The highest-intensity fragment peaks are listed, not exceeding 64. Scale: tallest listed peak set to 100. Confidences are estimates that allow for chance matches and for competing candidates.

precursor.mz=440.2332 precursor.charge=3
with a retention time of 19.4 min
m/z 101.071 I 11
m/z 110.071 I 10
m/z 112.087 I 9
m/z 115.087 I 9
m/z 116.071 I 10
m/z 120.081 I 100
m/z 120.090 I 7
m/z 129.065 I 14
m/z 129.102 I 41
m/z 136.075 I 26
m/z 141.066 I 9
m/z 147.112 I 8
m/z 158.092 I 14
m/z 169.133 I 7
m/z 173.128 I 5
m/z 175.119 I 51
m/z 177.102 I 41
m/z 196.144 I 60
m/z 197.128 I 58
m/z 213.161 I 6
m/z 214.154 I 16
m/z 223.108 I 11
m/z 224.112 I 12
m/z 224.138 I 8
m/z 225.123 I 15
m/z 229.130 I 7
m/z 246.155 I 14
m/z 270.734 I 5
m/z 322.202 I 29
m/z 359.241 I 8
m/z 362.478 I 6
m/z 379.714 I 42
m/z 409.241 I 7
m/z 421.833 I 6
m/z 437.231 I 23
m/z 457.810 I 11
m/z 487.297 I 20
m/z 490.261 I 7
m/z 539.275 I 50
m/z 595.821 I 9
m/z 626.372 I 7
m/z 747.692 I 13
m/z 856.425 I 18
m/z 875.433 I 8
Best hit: QLGFDDRQIAR [almost certain, 99%]
Chemical formula: C56H91N19O18
Calculated mass: 1317.6789 Da
Precursor mass error: -0.9 ppm
Intensity explained: 53%
Protein match: Multifunctional protein URA2 (URA2, P07259)
Taxon: Saccharomyces cerevisiae
Peak annotations:
m/z 101.071 I 11 "a1"
m/z 110.071 I 10 "n/a"
m/z 112.087 I 9 "imm(R-NH3)"
m/z 115.087 I 9 "n/a"
m/z 116.071 I 10 "n/a"
m/z 120.081 I 100 "imm(F)"
m/z 120.090 I 7 "n/a"
m/z 129.065 I 14 "n/a"
m/z 129.102 I 41 "n/a"
m/z 136.075 I 26 "n/a"
m/z 141.066 I 9 "n/a"
m/z 147.112 I 8 "n/a"
m/z 158.092 I 14 "y1-NH3"
m/z 169.133 I 7 "n/a"
m/z 173.128 I 5 "n/a"
m/z 175.119 I 51 "y1"
m/z 177.102 I 41 "n/a"
m/z 196.144 I 60 "n/a"
m/z 197.128 I 58 "n/a"
m/z 213.161 I 6 "n/a"
m/z 214.154 I 16 "a2"
m/z 223.108 I 11 "n/a"
m/z 224.112 I 12 "n/a"
m/z 224.138 I 8 "b2-H2O"
m/z 225.123 I 15 "b2-NH3"
m/z 229.130 I 7 "y2-NH3"
m/z 246.155 I 14 "y2"
m/z 270.734 I 5 "n/a"
m/z 322.202 I 29 "y5 2+"
m/z 359.241 I 8 "y3"
m/z 362.478 I 6 "n/a"
m/z 379.714 I 42 "y6 2+"
m/z 409.241 I 7 "n/a"
m/z 421.833 I 6 "n/a"
m/z 437.231 I 23 "y7 2+"
m/z 457.810 I 11 "n/a"
m/z 487.297 I 20 "y4"
m/z 490.261 I 7 "n/a"
m/z 539.275 I 50 "y9 2+"
m/z 595.821 I 9 "y10 2+"
m/z 626.372 I 7 "y5-NH3"
m/z 747.692 I 13 "n/a"
m/z 856.425 I 18 "y7-NH3"
m/z 875.433 I 8 "n/a"

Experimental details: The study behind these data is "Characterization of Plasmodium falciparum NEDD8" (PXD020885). Taxon: Saccharomyces cerevisiae. Sample details: strain: BY4741; material: anti-HA immunoprecipitate of cell lysate; genotype: wild type; treatment: anti-HA immunoprecipitation; medium: YPD; extract: in-gel tryptic digest. Enzyme used for proteolysis: trypsin. Acquisition: HCD on Q Exactive HF.